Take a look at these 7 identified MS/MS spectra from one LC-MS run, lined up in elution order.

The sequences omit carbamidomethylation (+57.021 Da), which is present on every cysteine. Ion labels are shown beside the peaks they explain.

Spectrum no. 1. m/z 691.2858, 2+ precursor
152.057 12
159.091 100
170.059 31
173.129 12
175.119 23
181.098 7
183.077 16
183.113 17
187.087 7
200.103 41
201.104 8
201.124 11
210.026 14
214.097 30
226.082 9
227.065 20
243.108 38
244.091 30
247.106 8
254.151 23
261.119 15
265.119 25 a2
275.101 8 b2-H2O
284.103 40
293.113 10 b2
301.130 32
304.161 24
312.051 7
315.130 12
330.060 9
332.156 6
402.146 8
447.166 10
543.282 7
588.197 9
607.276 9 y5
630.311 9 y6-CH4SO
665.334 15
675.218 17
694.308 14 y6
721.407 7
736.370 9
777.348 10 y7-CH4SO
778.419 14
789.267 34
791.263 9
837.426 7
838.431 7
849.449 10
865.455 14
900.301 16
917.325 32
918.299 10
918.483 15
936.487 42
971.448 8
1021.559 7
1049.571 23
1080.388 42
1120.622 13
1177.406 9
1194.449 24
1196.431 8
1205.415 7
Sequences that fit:
  EYFTM(+15.99)SPEM(+15.99)SK, probability 0.90
Probably co-isolated: VTALAQHGSAIAQN (2+, m/z 690.87): b2 at 201.124, y2 at 261.119, y3 at 332.156, b8 at 778.419, b9 at 865.455, b10 at 936.487, b11 at 1049.571

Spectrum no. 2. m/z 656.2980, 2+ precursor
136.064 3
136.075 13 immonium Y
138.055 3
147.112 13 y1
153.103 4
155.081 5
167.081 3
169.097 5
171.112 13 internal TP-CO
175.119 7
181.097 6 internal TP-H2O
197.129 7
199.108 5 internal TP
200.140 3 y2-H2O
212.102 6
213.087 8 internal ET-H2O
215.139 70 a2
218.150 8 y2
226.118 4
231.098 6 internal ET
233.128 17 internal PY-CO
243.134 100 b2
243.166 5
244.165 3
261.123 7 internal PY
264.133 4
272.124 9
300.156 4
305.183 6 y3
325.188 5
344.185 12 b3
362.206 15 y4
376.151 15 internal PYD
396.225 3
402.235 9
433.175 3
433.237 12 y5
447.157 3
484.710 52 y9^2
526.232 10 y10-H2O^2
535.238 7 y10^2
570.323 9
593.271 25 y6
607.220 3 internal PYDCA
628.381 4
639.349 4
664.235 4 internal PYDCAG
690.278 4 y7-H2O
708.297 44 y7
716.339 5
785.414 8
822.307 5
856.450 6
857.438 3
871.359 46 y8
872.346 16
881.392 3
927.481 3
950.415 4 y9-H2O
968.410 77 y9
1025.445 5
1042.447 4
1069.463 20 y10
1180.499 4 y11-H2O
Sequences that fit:
  LETPYDCAGSAK, probability 0.99

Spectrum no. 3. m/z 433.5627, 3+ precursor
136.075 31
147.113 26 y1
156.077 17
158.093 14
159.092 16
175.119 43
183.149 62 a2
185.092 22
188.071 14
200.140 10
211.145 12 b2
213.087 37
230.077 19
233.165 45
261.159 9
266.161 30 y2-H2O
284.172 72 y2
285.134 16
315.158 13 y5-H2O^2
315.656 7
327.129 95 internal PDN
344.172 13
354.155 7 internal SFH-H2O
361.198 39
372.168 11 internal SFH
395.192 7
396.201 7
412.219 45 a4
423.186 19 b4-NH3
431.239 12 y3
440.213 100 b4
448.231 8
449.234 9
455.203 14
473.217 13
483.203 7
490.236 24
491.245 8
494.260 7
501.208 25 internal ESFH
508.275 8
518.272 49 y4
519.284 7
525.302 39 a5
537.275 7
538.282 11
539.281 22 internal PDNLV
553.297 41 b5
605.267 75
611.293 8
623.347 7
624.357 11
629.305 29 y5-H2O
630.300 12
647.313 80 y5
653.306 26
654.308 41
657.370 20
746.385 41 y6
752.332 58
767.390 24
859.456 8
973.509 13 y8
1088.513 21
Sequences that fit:
  LPDNLVESFHK, probability 0.99

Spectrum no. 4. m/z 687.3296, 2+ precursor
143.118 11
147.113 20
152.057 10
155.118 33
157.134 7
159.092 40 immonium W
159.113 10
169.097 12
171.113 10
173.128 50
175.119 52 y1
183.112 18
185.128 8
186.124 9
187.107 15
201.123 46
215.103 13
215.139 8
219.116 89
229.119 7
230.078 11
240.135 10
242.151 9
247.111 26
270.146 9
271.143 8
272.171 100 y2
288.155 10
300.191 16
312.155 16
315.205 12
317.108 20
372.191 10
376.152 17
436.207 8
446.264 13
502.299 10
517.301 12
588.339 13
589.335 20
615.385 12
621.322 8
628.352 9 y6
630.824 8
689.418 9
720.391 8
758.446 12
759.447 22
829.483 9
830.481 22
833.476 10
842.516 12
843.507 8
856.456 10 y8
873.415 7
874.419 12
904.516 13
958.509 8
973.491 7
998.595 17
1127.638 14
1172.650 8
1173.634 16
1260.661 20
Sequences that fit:
  MAWEDIGLADPR, probability 0.90
Probably co-isolated: ISGGDLAAVAAGLEK (2+, m/z 686.38): y1 at 147.113, b2 at 201.123, y4 at 446.264, y5 at 517.301, y6 at 588.339, y8 at 758.446, y9 at 829.483

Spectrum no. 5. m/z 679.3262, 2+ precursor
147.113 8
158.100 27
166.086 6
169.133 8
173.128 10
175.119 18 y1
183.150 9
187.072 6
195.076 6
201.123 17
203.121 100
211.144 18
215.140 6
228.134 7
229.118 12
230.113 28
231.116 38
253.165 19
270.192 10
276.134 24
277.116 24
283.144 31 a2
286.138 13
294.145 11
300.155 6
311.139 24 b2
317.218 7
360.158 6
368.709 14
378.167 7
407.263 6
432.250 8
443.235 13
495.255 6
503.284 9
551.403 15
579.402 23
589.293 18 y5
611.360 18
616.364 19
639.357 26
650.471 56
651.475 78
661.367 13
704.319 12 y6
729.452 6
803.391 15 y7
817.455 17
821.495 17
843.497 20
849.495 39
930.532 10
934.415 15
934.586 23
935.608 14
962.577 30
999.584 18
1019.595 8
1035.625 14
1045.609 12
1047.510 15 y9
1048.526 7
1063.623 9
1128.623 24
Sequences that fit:
  FYLMVDGIEDR, probability 0.90

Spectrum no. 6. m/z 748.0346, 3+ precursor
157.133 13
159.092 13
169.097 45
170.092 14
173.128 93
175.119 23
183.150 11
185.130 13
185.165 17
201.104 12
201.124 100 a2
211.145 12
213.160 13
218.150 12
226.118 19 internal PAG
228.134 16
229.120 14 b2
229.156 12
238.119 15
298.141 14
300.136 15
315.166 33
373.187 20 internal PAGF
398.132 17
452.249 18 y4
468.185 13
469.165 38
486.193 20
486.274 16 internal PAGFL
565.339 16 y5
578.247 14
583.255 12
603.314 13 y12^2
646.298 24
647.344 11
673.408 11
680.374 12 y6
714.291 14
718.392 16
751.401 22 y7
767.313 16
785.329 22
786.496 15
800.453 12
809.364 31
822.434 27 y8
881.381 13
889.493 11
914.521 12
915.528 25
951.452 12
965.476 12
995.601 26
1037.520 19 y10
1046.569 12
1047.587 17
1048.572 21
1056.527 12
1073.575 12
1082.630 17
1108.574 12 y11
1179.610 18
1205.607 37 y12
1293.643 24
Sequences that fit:
  DIPAGFLCYPASQAADITGFK, probability 0.90

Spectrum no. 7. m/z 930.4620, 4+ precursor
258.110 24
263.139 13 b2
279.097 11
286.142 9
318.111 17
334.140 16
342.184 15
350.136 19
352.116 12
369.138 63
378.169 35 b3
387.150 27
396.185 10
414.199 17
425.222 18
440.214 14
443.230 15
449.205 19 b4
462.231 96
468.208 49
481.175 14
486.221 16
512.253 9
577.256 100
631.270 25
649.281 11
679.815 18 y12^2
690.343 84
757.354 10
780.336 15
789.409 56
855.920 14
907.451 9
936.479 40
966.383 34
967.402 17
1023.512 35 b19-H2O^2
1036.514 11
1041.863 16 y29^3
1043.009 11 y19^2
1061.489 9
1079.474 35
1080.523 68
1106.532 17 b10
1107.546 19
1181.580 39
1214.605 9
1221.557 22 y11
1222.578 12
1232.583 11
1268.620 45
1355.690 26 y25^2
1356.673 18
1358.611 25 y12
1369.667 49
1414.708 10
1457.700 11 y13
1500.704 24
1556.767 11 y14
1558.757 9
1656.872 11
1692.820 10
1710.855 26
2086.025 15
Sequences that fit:
  VYDAFPSTQPADTLKPFNAVVVHDAEMGELMVAR, probability 0.90

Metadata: The biological source of the sample is Cupriavidus metallidurans CH34. Sample conditions: medium: Tris-buffered mineral salt medium with sodium gluconate. The digest was prepared with trypsin. The instrument was Orbitrap Exploris 480, and the fragmentation method was HCD.